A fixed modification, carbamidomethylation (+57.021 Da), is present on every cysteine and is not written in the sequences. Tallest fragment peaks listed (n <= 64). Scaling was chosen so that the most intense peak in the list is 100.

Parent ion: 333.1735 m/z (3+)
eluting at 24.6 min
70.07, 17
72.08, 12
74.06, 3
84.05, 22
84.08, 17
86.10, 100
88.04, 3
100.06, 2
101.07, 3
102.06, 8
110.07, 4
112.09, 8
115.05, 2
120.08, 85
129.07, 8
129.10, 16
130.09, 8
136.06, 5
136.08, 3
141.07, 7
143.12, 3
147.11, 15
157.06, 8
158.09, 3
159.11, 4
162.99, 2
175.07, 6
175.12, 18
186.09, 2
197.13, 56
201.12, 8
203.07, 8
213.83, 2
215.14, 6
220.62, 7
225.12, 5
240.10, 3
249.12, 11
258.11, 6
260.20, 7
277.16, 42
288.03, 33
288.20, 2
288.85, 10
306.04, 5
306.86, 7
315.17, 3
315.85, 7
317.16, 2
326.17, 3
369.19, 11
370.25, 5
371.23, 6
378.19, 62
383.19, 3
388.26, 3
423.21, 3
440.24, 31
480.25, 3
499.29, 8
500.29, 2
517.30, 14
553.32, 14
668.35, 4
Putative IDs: no reliable match

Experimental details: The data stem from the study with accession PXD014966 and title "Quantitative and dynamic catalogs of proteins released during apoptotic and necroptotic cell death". The sample is from Homo sapiens. The study maps proteins released by human myeloid cells undergoing TNF-induced apoptosis or necroptosis using label-free proteomics in time-course experiments. These runs are total proteomes of cells treated with vehicle, a caspase inhibitor, or TNF plus a SMAC mimetic for 1 to 7 hours. The sample: time: 7 h; method: label-free. Protein digestion was performed with trypsin. Fragmentation type: HCD.